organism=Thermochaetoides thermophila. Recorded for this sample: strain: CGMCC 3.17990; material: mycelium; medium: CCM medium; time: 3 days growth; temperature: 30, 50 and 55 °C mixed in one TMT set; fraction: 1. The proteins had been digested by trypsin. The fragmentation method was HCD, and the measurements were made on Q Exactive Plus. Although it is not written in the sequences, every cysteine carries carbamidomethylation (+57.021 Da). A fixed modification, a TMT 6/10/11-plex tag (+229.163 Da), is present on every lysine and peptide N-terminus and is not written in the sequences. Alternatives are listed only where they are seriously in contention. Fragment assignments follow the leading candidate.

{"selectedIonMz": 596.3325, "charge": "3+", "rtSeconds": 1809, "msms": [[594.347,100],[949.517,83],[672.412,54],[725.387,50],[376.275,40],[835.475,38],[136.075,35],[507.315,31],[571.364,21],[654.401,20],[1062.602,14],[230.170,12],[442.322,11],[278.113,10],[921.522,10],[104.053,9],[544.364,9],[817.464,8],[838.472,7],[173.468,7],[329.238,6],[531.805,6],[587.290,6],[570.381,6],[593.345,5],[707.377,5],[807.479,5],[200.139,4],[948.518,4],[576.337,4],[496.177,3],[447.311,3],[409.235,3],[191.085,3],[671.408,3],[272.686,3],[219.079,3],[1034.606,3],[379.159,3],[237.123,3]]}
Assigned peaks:
376.275 y1 +K
507.315 y2 +M
594.347 y3 +S
725.387 y4 +M
838.472 y5 +L
329.238 b1 +V
442.322 b2 +I
571.364 b3 +E
672.412 b4 +T
835.475 b5 +Y
949.517 b6 +N
1062.602 b7 +L
576.337 y3-H2O
707.377 y4-H2O
654.401 b4-H2O
817.464 b5-H2O
807.479 a5
921.522 a6
1034.606 a7
191.085 MS-CO internal
219.079 MS internal
278.113 YN internal
379.159 TYN internal
104.053 M immonium
136.075 Y immonium
230.170 cleaved tag
Putative peptide: VIETYNLMSMK (very strong)
Mods: only the fixed ones | Molecular formula: C74[13C]8H137N15[15N]2O22S2 | Calculated mass: 1785.9775 Da | Precursor error: -1.0 ppm | Matched intensity: 90% | Cleavages seen: 10 of 10 | Source protein: Ribonucleoside-diphosphate reductase (CTHT_0007080, G0RYL1) | Location: 186-196 | Organism: Chaetomium thermophilum | Observed mass: 1785.976 Da | Order taken from the database: none